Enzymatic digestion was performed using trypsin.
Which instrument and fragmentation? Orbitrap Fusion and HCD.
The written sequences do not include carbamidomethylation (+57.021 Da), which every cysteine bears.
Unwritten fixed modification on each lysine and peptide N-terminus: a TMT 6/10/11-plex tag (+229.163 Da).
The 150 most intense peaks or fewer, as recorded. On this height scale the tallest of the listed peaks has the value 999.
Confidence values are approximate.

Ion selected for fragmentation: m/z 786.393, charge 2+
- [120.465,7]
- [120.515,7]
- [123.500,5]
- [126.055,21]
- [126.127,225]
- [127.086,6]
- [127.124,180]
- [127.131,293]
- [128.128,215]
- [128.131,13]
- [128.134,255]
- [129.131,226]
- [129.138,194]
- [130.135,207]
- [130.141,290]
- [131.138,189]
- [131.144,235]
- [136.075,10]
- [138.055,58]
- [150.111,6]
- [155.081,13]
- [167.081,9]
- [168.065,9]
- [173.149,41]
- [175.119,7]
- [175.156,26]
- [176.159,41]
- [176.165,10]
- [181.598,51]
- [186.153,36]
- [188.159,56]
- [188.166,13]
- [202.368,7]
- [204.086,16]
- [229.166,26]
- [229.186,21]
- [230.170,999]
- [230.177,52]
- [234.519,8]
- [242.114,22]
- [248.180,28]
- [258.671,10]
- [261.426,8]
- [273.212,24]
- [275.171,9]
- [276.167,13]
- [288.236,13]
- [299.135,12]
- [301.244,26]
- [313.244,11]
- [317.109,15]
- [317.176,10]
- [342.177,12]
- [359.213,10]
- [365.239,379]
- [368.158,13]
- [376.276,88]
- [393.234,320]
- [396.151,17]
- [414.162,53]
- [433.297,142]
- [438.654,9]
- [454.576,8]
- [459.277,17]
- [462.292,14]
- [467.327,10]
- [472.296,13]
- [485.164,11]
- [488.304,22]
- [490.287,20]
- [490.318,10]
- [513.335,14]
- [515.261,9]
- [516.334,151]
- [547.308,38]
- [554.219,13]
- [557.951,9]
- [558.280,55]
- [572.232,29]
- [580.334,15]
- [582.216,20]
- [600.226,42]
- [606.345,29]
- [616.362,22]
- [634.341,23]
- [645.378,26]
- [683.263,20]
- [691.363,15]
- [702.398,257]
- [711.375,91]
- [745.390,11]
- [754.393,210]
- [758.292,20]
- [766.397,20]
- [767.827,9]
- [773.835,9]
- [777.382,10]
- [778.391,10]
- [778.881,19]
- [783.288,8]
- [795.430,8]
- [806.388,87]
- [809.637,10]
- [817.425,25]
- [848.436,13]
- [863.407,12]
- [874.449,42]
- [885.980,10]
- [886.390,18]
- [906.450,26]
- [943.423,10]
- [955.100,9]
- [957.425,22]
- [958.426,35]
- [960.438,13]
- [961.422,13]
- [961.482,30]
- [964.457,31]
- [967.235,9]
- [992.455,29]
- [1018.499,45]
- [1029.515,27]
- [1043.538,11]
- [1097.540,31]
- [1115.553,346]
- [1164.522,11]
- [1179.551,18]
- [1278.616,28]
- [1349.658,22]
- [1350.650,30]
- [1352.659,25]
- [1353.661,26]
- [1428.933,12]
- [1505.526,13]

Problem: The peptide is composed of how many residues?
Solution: 11 residues.

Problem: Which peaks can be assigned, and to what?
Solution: 126.13: reporter ion, 127.12: reporter ion, 127.13: reporter ion, 128.13: reporter ion, 128.13: reporter ion, 128.13: reporter ion, 129.13: reporter ion, 129.14: reporter ion, 130.14: reporter ion, 130.14: reporter ion, 131.14: reporter ion, 131.14: reporter ion, 136.08: imm. Y, 230.17: intact tag, 242.11: internal-PGS, 299.14: internal-PGSG, 317.11: internal-GSGD, 365.24: a(1), 376.28: y(1), 393.23: b(1), 414.16: internal-PGSGD, 433.30: y(2), 462.29: a(2), 490.29: b(2), 516.33: y(3)-CH4SO, 547.31: b(3), 580.33: y(3), 606.35: a(4), 634.34: b(4), 645.38: y(4)-CH4SO, 691.36: b(5), 702.40: y(5)-CH4SO, 754.39: parent-CH4SO^2, 766.40: y(5), 777.38: parent-H2O^2, 778.39: a(6), 806.39: b(6), 817.43: y(6)-CH4SO, 863.41: b(7), 874.45: y(7)-CH4SO, 961.48: y(8)-CH4SO, 964.46: a(8), 992.46: b(8), 1018.50: y(9)-CH4SO, 1115.55: y(10)-CH4SO, 1179.55: y(10)

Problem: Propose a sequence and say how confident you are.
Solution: YPGSGDGEM(ox)GK 0.99

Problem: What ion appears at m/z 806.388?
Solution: Ion: b(6). m/z: 806.388. Corresponds to the first 6 residues (YPGSGD), charge 1+.

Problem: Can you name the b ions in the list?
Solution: b1, b2, b3, b4, b5, b6, b7 and b8.